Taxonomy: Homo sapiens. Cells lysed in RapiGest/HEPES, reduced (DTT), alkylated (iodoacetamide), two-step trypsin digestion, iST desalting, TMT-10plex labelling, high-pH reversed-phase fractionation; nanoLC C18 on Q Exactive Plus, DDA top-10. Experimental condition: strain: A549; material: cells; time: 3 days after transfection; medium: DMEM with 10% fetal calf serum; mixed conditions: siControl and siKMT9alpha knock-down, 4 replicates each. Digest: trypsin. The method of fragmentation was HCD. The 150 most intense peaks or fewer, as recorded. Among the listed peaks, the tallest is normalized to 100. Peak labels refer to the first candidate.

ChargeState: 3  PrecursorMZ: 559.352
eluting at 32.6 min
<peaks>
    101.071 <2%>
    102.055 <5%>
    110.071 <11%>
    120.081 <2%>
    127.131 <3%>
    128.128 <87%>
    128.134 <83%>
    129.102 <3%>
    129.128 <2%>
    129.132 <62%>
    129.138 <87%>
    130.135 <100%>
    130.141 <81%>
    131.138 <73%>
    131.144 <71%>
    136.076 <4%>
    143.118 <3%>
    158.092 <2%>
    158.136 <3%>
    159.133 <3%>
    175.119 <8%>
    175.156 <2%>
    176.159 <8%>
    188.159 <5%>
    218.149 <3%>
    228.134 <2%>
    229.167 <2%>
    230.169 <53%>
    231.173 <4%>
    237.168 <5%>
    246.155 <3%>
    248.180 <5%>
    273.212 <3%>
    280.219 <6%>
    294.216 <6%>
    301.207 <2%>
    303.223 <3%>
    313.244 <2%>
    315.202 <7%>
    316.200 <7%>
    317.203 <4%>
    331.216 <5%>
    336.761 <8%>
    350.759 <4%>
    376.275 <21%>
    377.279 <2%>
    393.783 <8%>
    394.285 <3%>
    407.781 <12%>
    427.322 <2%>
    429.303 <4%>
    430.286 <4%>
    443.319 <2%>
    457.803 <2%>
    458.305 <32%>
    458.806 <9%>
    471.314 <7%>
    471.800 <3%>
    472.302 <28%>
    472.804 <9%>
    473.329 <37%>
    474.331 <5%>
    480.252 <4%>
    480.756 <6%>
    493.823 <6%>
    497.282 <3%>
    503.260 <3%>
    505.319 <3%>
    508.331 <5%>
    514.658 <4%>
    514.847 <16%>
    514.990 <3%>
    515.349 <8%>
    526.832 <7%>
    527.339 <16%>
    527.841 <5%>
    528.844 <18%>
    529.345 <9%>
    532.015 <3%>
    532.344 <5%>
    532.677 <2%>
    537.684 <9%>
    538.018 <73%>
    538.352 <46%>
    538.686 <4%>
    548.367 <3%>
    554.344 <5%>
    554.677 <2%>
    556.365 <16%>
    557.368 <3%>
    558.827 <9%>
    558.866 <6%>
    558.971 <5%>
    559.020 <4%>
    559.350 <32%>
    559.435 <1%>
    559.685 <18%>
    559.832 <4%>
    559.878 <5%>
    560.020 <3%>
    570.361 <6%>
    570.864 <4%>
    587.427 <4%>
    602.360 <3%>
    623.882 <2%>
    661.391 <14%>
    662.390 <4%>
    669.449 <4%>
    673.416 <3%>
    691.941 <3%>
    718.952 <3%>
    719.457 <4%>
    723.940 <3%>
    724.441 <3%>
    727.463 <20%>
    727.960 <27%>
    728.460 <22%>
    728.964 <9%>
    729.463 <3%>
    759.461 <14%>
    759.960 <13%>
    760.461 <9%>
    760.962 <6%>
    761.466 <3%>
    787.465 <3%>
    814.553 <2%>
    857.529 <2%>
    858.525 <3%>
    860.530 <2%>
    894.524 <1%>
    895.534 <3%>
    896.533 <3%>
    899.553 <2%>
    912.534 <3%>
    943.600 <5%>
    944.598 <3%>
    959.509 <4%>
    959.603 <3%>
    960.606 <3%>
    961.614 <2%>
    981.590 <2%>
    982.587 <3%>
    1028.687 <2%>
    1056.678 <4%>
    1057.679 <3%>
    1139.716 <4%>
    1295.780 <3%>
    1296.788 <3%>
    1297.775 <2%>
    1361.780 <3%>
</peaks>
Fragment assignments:
376.275  y1 +K[+229.1629]
473.329  y2 +P
237.168  y2^2
587.427  b1 +[+229.1629]-K[+229.1629]
294.216  b1^2
350.759  b2^2 +I
814.553  b3 +N
407.781  b3^2
943.600  b4 +E
472.302  b4^2
1056.678  b5 +L
528.844  b5^2
602.360  b6^2 +M[+15.9949]
556.365  y3-64
669.449  y4-64
912.534  y6-64
959.509  y6-17
480.252  y6-17^2
1139.716  b6-64
1028.687  a5
538.018  parent-64^3
559.350  parent^3
102.055  imm E
230.169  cleaved tag
127.131  reporter ion
128.128  reporter ion
128.134  reporter ion
129.128  reporter ion
129.132  reporter ion
129.138  reporter ion
130.135  reporter ion
130.141  reporter ion
131.138  reporter ion
131.144  reporter ion
231.173  cleaved tag iso1
377.279  y1 iso1
472.804  b4^2 iso1
474.331  y2 iso1
529.345  b5^2 iso1
538.352  parent-64^3 iso1
538.686  parent-64^3 iso2
557.368  y3-64 iso1
559.685  parent^3 iso1
560.020  parent^3 iso2
944.598  b4 iso1
1057.679  b5 iso1
Top candidate: [+229.1629]-K[+229.1629]INELM[+15.9949]PK[+229.1629] - confident
Formula: C67[13C]12H137N14[15N]3O19S; Bond coverage: 7 of 7; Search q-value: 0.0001; Protein's organism: Homo sapiens; Order not shown by the fragments: none